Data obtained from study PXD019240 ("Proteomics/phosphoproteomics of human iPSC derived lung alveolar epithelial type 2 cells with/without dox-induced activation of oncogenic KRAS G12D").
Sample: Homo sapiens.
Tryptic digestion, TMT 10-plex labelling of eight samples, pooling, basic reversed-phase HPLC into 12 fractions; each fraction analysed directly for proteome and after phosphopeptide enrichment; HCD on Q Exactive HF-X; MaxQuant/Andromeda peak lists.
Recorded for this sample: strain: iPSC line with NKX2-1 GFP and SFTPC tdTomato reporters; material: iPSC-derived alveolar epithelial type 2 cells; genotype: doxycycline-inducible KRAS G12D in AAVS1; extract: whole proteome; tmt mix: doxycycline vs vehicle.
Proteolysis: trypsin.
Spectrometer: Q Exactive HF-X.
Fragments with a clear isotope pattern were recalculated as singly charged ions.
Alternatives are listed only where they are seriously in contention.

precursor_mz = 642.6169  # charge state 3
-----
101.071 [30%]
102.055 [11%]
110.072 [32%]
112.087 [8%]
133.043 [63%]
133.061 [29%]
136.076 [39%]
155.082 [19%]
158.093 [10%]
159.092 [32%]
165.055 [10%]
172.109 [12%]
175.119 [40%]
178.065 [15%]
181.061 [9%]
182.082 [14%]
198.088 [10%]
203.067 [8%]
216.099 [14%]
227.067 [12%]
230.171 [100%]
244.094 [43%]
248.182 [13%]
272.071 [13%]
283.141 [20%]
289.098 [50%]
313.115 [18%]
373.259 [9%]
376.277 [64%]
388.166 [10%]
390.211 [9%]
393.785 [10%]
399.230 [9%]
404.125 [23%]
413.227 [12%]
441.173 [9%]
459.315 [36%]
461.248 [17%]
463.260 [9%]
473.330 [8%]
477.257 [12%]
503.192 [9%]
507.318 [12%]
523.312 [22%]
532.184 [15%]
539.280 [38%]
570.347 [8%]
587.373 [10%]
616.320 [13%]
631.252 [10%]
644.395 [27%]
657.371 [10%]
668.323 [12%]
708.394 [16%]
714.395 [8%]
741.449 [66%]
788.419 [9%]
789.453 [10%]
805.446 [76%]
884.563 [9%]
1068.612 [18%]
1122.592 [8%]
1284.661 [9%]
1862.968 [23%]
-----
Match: DQC[Carbamidomethyl]QVDSQC[Carbamidomethyl]PGQM[Oxidation]K[TMT6plex] [almost certain]
Chemical formula: C72[13C]4H125N22[15N]O29S3
Monoisotopic mass: 1924.8280 Da
Explained intensity: 50%
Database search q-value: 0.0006
Protein: WAP four-disulfide core domain protein 2 (WFDC2, Q14508)
Location: 95-108
Observed mass: 1924.829 Da
Assigned peaks:
imm Q: 101.07
imm C(cam): 133.04
a2: 216.10
b2-NH3: 227.07
whole tag: 230.17
b2: 244.09
PGQ internal: 283.14
y1: 376.28
C[Carbamidomethyl]QV internal: 388.17
b3: 404.13
y2-CH4SO: 459.32
C[Carbamidomethyl]QVD internal: 503.19
y2: 523.31
b4: 532.18
y3-CH4SO: 587.37
b5: 631.25
y4-CH4SO: 644.40
y4: 708.39
y5-CH4SO: 741.45
y5-NH3: 788.42
y5: 805.45